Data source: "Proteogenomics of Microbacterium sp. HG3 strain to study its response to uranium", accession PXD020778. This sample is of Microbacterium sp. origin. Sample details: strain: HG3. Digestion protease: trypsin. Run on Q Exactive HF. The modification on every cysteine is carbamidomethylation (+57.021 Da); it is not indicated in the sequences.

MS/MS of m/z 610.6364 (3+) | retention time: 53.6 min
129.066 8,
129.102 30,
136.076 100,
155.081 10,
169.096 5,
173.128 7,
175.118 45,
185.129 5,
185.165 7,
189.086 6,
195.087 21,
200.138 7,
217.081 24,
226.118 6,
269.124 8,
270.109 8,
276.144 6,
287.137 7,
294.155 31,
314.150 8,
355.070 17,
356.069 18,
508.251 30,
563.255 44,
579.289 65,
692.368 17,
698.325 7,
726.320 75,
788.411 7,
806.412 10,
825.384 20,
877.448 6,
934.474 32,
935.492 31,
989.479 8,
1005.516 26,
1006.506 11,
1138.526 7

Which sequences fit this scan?
HGVPGDYVAGANIAGFER, probability 99%

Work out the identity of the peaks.
136.076	imm Y
726.320	b7
579.289	y5
175.118	y1
563.255	b6
934.474	y9
294.155	b3
508.251	y4
1005.516	y10
195.087	b2
825.384	b8
692.368	y6
806.412	y7
155.081	internal PG
129.066	internal AG
270.109	internal PGD
698.325	a7
788.411	y7-H2O
287.137	y2-NH3
1138.526	b12
877.448	y8
226.118	y3 2+
276.144	b3-H2O
185.129	internal IA

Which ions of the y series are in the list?
y1, y3, y4, y5, y6, y7, y8, y9 and y10.

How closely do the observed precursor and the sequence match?
The calculated m/z equals 610.6358; accordingly, the error equals +0.9 ppm.

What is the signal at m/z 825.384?
m/z 825.384 represents b8, namely the first 8 residues (HGVPGDYV), charge 1+.

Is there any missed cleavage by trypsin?
No.